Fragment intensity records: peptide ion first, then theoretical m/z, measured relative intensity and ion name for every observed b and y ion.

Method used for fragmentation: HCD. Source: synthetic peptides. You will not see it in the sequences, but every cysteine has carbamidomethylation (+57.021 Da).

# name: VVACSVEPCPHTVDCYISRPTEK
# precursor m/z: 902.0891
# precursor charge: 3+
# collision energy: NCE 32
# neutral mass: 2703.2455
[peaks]
199.144 [53%] = b2
270.181 [18%] = b3
474.256 [13%] = y4
616.312 [7%] = b6
717.389 [8%] = y6
803.388 [10%] = y13^2
851.914 [42%] = y14^2
931.930 [7%] = y15^2
980.456 [100%] = y16^2
1044.978 [21%] = y17^2
1094.512 [13%] = y18^2
1138.028 [49%] = y19^2
1153.567 [18%] = y9
1218.043 [27%] = y20^2
1253.562 [38%] = y21^2
1268.594 [13%] = y10
1367.662 [9%] = y11
1468.710 [8%] = y12
1702.822 [8%] = y14
1959.905 [12%] = y16

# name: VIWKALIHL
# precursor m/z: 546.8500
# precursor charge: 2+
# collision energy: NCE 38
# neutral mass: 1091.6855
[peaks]
132.102 [6%] = y1
213.160 [18%] = b2
269.161 [100%] = y2
382.245 [18%] = y3
440.774 [7%] = y7^2
495.329 [9%] = y4
497.316 [4%] = y8^2
566.366 [35%] = y5
598.371 [9%] = b5
694.461 [29%] = y6
711.455 [13%] = b6
824.539 [9%] = b7
880.540 [23%] = y7
993.624 [2%] = y8

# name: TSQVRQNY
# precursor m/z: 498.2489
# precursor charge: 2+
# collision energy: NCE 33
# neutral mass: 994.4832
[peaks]
182.081 [26%] = y1
189.087 [27%] = b2
296.124 [6%] = y2
317.146 [8%] = b3
407.712 [2%] = b7^2
416.214 [3%] = b4
572.315 [10%] = b5
580.284 [48%] = y4
679.352 [65%] = y5
700.374 [9%] = b6
807.411 [100%] = y6
814.417 [22%] = b7

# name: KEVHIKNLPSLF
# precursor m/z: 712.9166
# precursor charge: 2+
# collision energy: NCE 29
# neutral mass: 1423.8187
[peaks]
166.086 [11%] = y1
258.145 [5%] = b2
279.170 [23%] = y2
357.213 [22%] = b3
366.202 [3%] = y3
463.255 [73%] = y4
466.284 [5%] = y8^2
481.793 [13%] = b8^2
494.272 [31%] = b4
530.319 [18%] = b9^2
534.814 [7%] = y9^2
573.835 [47%] = b10^2
576.339 [10%] = y5
584.348 [14%] = y10^2
607.356 [60%] = b5
630.377 [100%] = b11^2
648.869 [9%] = y11^2
735.451 [8%] = b6
818.477 [29%] = y7
849.494 [7%] = b7
931.561 [13%] = y8
962.578 [55%] = b8
1059.631 [2%] = b9
1068.620 [16%] = y9
1146.663 [5%] = b10
1167.688 [7%] = y10
1259.747 [2%] = b11
1296.731 [2%] = y11

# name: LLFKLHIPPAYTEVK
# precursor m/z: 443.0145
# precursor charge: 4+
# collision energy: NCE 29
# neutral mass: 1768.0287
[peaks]
147.113 [67%] = y1
227.175 [55%] = b2
238.639 [10%] = y4^2
246.181 [72%] = y2
321.544 [9%] = b8^3
375.224 [25%] = y3
376.745 [13%] = b6^2
433.287 [22%] = b7^2
452.742 [13%] = y8^2
476.271 [100%] = y4
481.813 [30%] = b8^2
530.339 [10%] = b9^2
565.858 [17%] = b10^2
639.335 [28%] = y5
698.403 [3%] = y12^2
710.372 [11%] = y6
752.482 [37%] = b6
807.425 [4%] = y7
865.566 [46%] = b7

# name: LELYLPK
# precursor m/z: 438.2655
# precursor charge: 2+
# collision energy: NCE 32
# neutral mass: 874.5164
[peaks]
147.113 [7%] = y1
243.134 [35%] = b2
244.166 [100%] = y2
356.218 [3%] = b3
357.250 [17%] = y3
519.281 [2%] = b4
520.313 [10%] = y4
633.397 [33%] = y5
762.440 [23%] = y6

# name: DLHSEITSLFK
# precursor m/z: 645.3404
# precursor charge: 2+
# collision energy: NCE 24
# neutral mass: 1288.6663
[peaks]
147.113 [6%] = y1
229.118 [2%] = b2
294.181 [10%] = y2
348.172 [4%] = b6^2
366.177 [31%] = b3
407.265 [2%] = y3
453.209 [6%] = b4
494.297 [4%] = y4
531.285 [100%] = y9^2
582.252 [5%] = b5
587.827 [28%] = y10^2
595.345 [6%] = y5
695.336 [4%] = b6
708.429 [7%] = y6
796.384 [2%] = b7
837.472 [10%] = y7
883.416 [2%] = b8
924.504 [46%] = y8
996.500 [4%] = b9
1061.563 [7%] = y9
1143.568 [6%] = b10

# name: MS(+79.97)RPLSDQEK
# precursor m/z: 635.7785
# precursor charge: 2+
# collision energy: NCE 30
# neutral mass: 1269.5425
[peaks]
147.113 [65%] = y1
276.155 [30%] = y2
404.214 [59%] = y3
486.759 [17%] = y8^2
519.241 [8%] = y4
606.273 [15%] = y5
816.410 [100%] = y7

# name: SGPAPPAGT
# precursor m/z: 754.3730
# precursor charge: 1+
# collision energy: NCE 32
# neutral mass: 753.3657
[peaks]
242.114 [6%] = b3
313.151 [4%] = b4
345.177 [9%] = y4
410.203 [6%] = b5
442.230 [100%] = y5
578.293 [5%] = b7
610.320 [2%] = y7
635.315 [3%] = b8

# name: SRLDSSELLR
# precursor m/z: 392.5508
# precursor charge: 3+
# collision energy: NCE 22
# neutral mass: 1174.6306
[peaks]
175.119 [21%] = y1
201.147 [8%] = y3^2
236.629 [5%] = b4^2
244.140 [4%] = b2
280.145 [4%] = b5^2
288.203 [51%] = y2
309.184 [6%] = y5^2
323.661 [2%] = b6^2
357.224 [6%] = b3
388.183 [3%] = b7^2
401.287 [100%] = y3
472.251 [28%] = b4
530.330 [55%] = y4
559.283 [37%] = b5
617.362 [12%] = y5
646.315 [26%] = b6
704.394 [2%] = y6
775.358 [26%] = b7
888.442 [2%] = b8

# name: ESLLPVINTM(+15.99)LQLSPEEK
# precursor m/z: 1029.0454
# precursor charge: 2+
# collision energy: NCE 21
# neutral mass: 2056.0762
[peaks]
217.082 [1%] = b2
276.155 [2%] = y2
330.166 [37%] = b3
443.250 [26%] = b4
502.251 [29%] = y4
540.303 [2%] = b5
589.283 [18%] = y5
639.371 [8%] = b6
702.367 [7%] = y6
752.455 [8%] = b7
807.924 [100%] = y14^2
830.425 [5%] = y7
864.466 [18%] = y15^2
866.498 [2%] = b8
921.008 [3%] = y16^2
943.509 [3%] = y8
967.546 [1%] = b9
1090.545 [3%] = y9
1114.581 [2%] = b10
1191.593 [6%] = y10
1227.665 [2%] = b11
1305.635 [20%] = y11
1355.724 [3%] = b12
1418.720 [12%] = y12
1468.808 [5%] = b13
1517.788 [3%] = y13
1555.840 [7%] = b14
1614.841 [59%] = y14

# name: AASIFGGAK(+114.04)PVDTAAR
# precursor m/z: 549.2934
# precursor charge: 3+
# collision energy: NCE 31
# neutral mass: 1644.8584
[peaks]
143.081 [13%] = b2
175.119 [6%] = y1
230.114 [11%] = b3
343.198 [3%] = b4
365.198 [14%] = y7^2
418.241 [10%] = y4
486.267 [12%] = y8^2
521.786 [4%] = y9^2
533.268 [20%] = y5
550.296 [6%] = y10^2
578.807 [16%] = y11^2
604.309 [1%] = b7
632.336 [9%] = y6
652.341 [35%] = y12^2
708.883 [5%] = y13^2
729.389 [100%] = y7
752.399 [12%] = y14^2
787.918 [2%] = y15^2
917.484 [4%] = b9
971.527 [6%] = y8
1042.564 [1%] = y9
1099.585 [2%] = y10
1156.607 [5%] = y11

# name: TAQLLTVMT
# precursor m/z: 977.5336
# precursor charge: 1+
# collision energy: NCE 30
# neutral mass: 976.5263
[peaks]
173.092 [11%] = b2
251.106 [9%] = y2
301.151 [100%] = b3
414.235 [88%] = b4
527.319 [31%] = b5
628.366 [22%] = b6
727.435 [6%] = b7

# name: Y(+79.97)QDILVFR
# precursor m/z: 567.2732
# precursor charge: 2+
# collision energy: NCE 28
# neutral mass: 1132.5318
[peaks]
175.119 [10%] = y1
322.187 [42%] = y2
372.096 [39%] = b2
421.256 [38%] = y3
487.122 [24%] = b3
534.340 [70%] = y4
600.207 [7%] = b4
647.424 [27%] = y5
713.291 [3%] = b5
762.451 [100%] = y6
812.359 [2%] = b6
890.509 [3%] = y7